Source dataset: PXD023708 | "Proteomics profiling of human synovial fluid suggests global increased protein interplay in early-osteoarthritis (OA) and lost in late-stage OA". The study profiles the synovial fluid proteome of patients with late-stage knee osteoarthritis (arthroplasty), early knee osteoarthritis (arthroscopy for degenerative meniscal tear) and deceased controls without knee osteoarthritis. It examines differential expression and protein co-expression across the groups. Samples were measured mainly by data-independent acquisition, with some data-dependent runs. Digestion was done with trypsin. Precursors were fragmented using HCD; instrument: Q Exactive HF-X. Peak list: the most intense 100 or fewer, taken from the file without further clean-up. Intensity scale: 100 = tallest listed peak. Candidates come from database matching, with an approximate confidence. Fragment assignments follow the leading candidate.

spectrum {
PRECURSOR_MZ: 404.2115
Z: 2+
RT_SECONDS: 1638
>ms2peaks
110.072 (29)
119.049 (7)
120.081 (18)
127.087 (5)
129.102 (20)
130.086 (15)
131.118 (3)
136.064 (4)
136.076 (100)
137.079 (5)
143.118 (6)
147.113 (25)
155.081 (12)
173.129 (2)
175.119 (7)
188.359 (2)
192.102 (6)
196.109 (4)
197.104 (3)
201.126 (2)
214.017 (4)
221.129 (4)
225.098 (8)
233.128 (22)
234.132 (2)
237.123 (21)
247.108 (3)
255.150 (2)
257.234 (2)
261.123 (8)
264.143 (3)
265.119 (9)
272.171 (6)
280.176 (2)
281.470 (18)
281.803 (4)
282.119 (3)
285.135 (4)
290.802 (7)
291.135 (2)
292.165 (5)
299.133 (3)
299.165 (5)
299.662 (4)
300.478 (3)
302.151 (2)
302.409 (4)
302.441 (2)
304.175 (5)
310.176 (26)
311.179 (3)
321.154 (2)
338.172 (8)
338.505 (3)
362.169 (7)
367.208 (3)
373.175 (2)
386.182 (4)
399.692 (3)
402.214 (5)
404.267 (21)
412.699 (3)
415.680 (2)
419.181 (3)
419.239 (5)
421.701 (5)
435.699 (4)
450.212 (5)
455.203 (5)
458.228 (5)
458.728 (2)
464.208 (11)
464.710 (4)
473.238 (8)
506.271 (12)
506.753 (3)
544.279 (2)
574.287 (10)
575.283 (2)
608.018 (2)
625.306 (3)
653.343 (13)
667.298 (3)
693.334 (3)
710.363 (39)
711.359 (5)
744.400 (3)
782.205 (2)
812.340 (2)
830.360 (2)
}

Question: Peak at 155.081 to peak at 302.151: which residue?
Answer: The difference is 147.070, which corresponds to phenylalanine (F), residue mass 147.068.

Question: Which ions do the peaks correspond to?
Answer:
m/z 120.081: immonium F
m/z 127.087: a2
m/z 155.081: b2
m/z 175.119: y1
m/z 302.151: b3
m/z 304.175: y2-H2O
m/z 402.214: y3-NH3
m/z 419.239: y3
m/z 506.271: y4
m/z 653.343: y5
m/z 693.334: y6-NH3
m/z 710.363: y6

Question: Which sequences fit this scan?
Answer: PGFSPFR, probability 95%

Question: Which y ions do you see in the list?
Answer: y1, y3, y4, y5 and y6.